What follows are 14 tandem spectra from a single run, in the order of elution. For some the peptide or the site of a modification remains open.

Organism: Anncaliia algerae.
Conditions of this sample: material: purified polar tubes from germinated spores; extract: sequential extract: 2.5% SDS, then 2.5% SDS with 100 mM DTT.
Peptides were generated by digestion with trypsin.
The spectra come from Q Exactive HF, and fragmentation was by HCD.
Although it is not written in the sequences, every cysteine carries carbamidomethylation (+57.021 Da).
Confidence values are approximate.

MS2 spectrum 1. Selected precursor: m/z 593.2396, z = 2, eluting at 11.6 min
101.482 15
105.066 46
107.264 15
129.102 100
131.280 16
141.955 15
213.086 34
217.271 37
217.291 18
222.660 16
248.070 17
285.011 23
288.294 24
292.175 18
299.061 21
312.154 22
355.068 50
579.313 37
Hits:
1. SCEDDPTFSK [60%]
2. none of these [40%]
Ions assigned: {"129.102": "y1-H2O", "248.070": "b2", "579.313": "y5"}

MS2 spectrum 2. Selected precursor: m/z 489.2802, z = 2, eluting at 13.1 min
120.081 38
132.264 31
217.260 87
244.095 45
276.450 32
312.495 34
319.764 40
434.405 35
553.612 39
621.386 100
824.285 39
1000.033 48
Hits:
1. NEIPIVHR [90%]
Formula: C43H72N14O12
Ions assigned: {"244.095": "b2", "621.386": "y5"}

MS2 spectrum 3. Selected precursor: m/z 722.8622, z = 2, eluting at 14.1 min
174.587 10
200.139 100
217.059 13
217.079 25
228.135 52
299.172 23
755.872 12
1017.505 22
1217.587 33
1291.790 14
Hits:
1. NIAEGGSTGNHLFK [60%]
2. none of these [40%]
Ions assigned: {"200.139": "a2", "228.135": "b2", "299.172": "b3", "1017.505": "y10", "1217.587": "y12"}

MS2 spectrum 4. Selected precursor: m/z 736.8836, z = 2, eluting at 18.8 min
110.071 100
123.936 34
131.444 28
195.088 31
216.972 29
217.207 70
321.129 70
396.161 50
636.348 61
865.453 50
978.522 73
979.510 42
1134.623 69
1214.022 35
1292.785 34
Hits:
1. SNHGVITLTNFNR [90%]
Formula: C63H101N21O20
Ions assigned: {"110.071": "imm H", "195.088": "internal-HG", "321.129": "b3-H2O", "396.161": "b4", "636.348": "y11²⁺", "865.453": "y7", "978.522": "y8", "1134.623": "y10"}

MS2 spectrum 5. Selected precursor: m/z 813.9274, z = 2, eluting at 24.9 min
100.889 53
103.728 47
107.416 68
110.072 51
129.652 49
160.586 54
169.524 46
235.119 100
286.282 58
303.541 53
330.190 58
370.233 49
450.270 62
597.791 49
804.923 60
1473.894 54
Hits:
1. HPLLTSENIGDGFVK [60%]
2. none of these [40%]
Ions assigned: {"110.072": "imm H", "235.119": "b2", "330.190": "b3-H2O", "450.270": "y4", "804.923": "prec-H2O²⁺"}

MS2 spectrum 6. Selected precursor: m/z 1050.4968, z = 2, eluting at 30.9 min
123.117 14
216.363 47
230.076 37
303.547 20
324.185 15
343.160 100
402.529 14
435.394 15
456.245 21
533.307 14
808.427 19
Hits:
1. NDLIIDAGNSFYEDTEKR [60%]
2. none of these [40%]
Ions assigned: {"230.076": "b2", "343.160": "b3", "456.245": "b4", "533.307": "y4"}

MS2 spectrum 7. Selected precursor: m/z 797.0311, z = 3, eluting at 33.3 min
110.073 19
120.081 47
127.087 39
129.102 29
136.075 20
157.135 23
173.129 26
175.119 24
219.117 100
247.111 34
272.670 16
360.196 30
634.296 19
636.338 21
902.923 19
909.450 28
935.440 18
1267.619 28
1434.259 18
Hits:
1. M[Oxidation]VICSEADSLKDDWSNSIFR [90%]
Formula: C101H157N27O36S2
Ions assigned: {"120.081": "imm F", "175.119": "y1", "219.117": "a2", "247.111": "b2", "360.196": "b3", "634.296": "y10²⁺", "636.338": "y5", "909.450": "y7", "935.440": "y16²⁺", "1267.619": "y10"}

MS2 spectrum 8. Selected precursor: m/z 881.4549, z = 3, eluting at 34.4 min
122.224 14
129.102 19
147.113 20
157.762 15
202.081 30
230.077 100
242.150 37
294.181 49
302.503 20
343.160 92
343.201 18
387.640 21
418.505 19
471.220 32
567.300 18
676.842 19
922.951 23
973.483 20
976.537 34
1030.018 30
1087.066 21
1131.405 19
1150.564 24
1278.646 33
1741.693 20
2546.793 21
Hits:
1. NDLQILTGAISTHGASLNNNNSIFK [90%]
Formula: C113H184N34O39
Ions assigned: {"129.102": "y1-H2O", "147.113": "y1", "202.081": "a2", "230.077": "b2", "242.150": "internal-LQ", "294.181": "y2", "343.160": "b3", "471.220": "b4", "922.951": "y18²⁺", "973.483": "y19²⁺", "1030.018": "y20²⁺", "1150.564": "y10", "1278.646": "y12"}

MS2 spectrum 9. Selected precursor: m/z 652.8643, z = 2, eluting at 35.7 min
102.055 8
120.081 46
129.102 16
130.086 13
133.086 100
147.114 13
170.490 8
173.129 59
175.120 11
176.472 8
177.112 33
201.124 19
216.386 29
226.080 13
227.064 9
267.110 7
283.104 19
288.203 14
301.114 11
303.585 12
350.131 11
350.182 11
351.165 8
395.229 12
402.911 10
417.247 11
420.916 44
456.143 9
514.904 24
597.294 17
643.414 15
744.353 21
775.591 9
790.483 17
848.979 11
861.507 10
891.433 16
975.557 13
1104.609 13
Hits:
1. SIENAFLLEIR [99%]
Formula: C59H97N15O18
Ions assigned: {"102.055": "imm E", "120.081": "imm F", "173.129": "a2", "175.120": "y1", "201.124": "b2", "288.203": "y2", "417.247": "y3", "643.414": "y5", "790.483": "y6", "975.557": "y8", "1104.609": "y9"}

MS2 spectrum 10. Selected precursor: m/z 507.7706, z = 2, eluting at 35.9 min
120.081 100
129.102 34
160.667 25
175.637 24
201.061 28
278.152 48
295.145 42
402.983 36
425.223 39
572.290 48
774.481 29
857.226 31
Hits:
1. ESLIFFMK [90%]
Formula: C49H75N9O12S
Ions assigned: {"120.081": "imm F", "129.102": "y1-H2O", "278.152": "y2", "295.145": "internal-FF", "425.223": "y3", "572.290": "y4"}

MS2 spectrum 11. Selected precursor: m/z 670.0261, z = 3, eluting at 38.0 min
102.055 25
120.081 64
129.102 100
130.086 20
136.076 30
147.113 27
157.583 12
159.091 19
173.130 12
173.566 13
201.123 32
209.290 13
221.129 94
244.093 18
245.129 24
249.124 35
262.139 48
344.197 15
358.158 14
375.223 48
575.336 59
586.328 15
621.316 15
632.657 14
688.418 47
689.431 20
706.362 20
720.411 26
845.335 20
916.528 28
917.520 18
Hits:
1. TFKPFVNEEDLISIIDK [99%]
Formula: C93H146N20O29
Ions assigned: {"102.055": "imm E", "120.081": "imm F", "129.102": "y1-H2O", "130.086": "y1-NH3", "147.113": "y1", "173.130": "internal-IS-CO", "201.123": "internal-IS", "221.129": "a2", "244.093": "internal-NE", "245.129": "internal-PF", "249.124": "b2", "262.139": "y2", "344.197": "internal-PFV", "358.158": "internal-EDL", "375.223": "y3", "575.336": "y5", "688.418": "y6", "720.411": "b6", "916.528": "y8"}

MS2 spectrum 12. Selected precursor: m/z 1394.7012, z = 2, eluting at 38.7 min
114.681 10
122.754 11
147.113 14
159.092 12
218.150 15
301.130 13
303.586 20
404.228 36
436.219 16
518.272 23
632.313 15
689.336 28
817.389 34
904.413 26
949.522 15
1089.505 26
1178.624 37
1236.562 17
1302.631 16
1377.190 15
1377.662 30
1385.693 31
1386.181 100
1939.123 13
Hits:
1. QGPLGPLFRPDNFIFGQSGAGNNWAK [90%]
Formula: C128H186N36O35
Ions assigned: {"147.113": "y1", "159.092": "imm W", "218.150": "y2", "301.130": "internal-NW", "404.228": "y3", "436.219": "b5-NH3", "518.272": "y4", "632.313": "y5", "689.336": "y6", "817.389": "y8", "904.413": "y9", "949.522": "b9-NH3", "1089.505": "y11", "1178.624": "b11", "1236.562": "y12", "1385.693": "prec-H2O²⁺", "1386.181": "prec-NH3²⁺"}

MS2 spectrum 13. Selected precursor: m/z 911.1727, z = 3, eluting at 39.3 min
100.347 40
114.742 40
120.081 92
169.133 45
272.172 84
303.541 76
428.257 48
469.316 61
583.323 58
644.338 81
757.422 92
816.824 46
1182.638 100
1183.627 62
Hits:
1. AKGLVPVSTFTLFTSPNTILSEGVPR [60%]
2. none of these [40%]
Ions assigned: {"120.081": "b3-H2O²⁺", "272.172": "y2", "428.257": "y4", "469.316": "b5", "583.323": "y11-NH3²⁺", "644.338": "y6", "757.422": "y7", "1182.638": "y11"}

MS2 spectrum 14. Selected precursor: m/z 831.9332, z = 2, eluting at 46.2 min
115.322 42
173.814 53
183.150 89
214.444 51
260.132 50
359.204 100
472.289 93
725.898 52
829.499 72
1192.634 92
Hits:
1. EMPLSEFMLLLPSR [90%]
Formula: C75H123N17O21S2
Ions assigned: {"359.204": "y3", "472.289": "y4", "829.499": "y7", "1192.634": "y10"}